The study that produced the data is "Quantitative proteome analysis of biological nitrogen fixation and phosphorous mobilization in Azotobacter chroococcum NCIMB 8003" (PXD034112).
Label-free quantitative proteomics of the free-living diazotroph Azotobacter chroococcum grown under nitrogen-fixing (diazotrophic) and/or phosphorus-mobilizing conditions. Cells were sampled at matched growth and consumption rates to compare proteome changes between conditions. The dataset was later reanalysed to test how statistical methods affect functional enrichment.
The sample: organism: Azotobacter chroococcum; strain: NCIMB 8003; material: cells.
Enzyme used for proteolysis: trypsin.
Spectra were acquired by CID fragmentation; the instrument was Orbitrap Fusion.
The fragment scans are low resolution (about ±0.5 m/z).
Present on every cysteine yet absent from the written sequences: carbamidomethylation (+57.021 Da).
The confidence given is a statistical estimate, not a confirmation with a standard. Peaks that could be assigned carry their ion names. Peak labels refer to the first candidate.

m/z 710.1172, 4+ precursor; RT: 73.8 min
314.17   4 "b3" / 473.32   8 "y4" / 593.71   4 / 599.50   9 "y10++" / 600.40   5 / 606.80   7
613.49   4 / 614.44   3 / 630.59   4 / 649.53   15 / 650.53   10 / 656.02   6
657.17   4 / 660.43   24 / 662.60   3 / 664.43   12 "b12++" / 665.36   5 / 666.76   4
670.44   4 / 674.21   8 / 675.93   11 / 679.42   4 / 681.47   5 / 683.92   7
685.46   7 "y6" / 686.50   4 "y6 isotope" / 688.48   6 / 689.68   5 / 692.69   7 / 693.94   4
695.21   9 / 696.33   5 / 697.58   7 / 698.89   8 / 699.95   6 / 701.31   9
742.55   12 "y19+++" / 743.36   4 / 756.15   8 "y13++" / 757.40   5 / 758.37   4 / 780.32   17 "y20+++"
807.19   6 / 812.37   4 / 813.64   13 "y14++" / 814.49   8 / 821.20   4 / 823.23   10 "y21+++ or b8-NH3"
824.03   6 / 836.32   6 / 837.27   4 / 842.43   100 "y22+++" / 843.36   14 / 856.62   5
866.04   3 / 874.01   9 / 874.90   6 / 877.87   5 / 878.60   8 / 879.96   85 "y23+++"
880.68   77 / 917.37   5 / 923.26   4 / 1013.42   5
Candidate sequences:
* AEIGELARNEEDVLTYAMFPDIGRK, probability 99%
PTMs: none
Elemental formula: C124H197N33O41S
Calculated monoisotopic mass: 2836.4065 Da
Cleavages seen: 9 of 24
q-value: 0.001